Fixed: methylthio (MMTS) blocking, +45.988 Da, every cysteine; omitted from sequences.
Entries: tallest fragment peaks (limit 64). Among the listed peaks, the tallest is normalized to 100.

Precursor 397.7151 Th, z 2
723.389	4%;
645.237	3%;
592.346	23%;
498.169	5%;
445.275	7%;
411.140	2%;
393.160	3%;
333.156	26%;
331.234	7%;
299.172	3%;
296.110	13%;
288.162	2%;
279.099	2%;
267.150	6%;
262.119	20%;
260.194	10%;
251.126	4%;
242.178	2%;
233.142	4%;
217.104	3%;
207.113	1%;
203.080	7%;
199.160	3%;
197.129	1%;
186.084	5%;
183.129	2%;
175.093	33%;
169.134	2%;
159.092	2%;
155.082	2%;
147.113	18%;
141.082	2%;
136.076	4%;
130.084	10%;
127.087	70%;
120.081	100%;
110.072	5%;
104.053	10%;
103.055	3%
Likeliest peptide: AMFNALK - 0.99
Modifications: none | Calculated mass: 793.4156 Da | Intensity explained: 64% | Backbone bonds with an ion: 6 of 6 | Protein match: ATP synthase subunit d, mitochondrial (ATP5H, E1C658) | Residues: 26-32 | Residues whose order the peaks leave open: none
Peak identities: Imm-M 104.053, Imm-F 120.081, y1-NH3 130.084, y1 147.113, a2 175.093, y2 260.194, int(FN) 262.119, y5-NH3^2 288.162, int(NAL) 299.172, y3 331.234, int(FNA) 333.156, int(MFN) 393.160, y4 445.275, y5 592.346, y6 723.389

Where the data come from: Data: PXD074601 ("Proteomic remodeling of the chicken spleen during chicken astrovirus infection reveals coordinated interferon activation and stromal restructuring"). The sample comes from Gallus gallus. Conditions of this sample: strain: specific-pathogen-free White Leghorn; material: spleen; time: 4 days post-infection. The protease used was trypsin. Recorded on Q Exactive.